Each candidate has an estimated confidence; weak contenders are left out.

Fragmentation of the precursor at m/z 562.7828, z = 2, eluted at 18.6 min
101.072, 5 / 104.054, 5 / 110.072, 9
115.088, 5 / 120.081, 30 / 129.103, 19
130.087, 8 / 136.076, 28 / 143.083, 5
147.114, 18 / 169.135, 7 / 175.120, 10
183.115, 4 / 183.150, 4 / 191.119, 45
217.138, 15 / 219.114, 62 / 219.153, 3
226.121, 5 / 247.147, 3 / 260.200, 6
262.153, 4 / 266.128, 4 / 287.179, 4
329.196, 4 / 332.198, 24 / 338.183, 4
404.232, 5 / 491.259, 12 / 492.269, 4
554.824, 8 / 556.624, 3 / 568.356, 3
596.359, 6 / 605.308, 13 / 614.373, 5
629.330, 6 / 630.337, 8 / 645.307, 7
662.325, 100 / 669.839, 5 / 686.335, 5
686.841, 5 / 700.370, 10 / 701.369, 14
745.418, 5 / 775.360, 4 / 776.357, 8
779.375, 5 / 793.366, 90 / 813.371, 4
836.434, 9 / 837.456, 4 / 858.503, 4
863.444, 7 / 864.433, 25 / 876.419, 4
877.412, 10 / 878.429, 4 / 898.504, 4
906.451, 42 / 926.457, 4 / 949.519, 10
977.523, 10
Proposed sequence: AFLMGNSATGR 0.99
PTMs: none
Elemental formula: C47H77N15O15S
Share of listed intensity explained: 55%
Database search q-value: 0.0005
Taxon: Acididesulfobacillus acetoxydans
Neutral mass: 1123.551 Da
Cleavage: one end was not made by the enzyme
Stretches of unproven order: A1-F2, A8-G10
Ion assignments: 175.120 (y(1)), 404.232 (y(4)), 491.259 (y(5)), 605.308 (y(6)), 662.325 (y(7)), 793.366 (y(8)), 906.451 (y(9)), 219.114 (b(2)), 332.198 (b(3)), 775.360 (y(8)-H2O), 191.119 (a(2)), 104.054 (imm(M)), 120.081 (imm(F))

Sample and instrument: The origin of the sample is Acididesulfobacillus acetoxydans. Recorded for this sample: strain: DSM 29876; material: cells; medium: anoxic basal medium with glycerol and yeast extract; time: mid-exponential phase; treatment: nitrate as electron acceptor (20 mM nitrate). Digestion of the proteins employed trypsin. Precursors were fragmented using HCD; instrument: Orbitrap Exploris 480.